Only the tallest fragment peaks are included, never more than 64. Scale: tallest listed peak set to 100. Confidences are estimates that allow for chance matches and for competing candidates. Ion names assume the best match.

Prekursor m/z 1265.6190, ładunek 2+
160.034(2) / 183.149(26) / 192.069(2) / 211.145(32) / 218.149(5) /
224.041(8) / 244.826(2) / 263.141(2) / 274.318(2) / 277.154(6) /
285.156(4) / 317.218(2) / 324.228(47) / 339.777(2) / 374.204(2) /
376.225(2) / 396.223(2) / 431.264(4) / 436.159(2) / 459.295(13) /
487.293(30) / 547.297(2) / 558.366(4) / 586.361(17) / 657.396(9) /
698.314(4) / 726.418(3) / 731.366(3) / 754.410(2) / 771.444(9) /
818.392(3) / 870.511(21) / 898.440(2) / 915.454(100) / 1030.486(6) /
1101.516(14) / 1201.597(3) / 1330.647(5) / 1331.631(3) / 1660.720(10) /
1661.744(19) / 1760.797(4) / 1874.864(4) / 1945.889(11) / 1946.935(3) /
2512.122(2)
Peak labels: {"183.149": "a2", "211.145": "b2", "218.149": "y2", "263.141": "internal YV", "277.154": "internal LY", "285.156": "internal VAN", "317.218": "y3", "324.228": "b3", "376.225": "internal LYV", "431.264": "y4", "459.295": "a4", "487.293": "b4", "558.366": "a5", "586.361": "b5", "657.396": "b6", "731.366": "y7", "754.410": "b7-17", "771.444": "b7", "818.392": "y8", "870.511": "b8", "898.440": "y9-17", "915.454": "y9", "1030.486": "y10", "1101.516": "y11", "1201.597": "b11", "1330.647": "b12", "1660.720": "y16"}
Hits:
#1 PILYVANVSEDEVADPSGNENVAK (very strong, 99%)
Mods: none; Calculated monoisotopic mass: 2529.2235 Da; Bonds covered: 17 of 23; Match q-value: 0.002; Measured neutral mass: 2529.223 Da; Residues the ladder does not order: P1-I2, S9-D11, G18-E20, A23-K24

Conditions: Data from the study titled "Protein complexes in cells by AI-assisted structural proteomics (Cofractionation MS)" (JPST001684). Sampled organism(s): Bacillus subtilis subsp. subtilis str. 168. The sample: strain: 168. Digestion was done with trypsin. Source instrument: Q Exactive.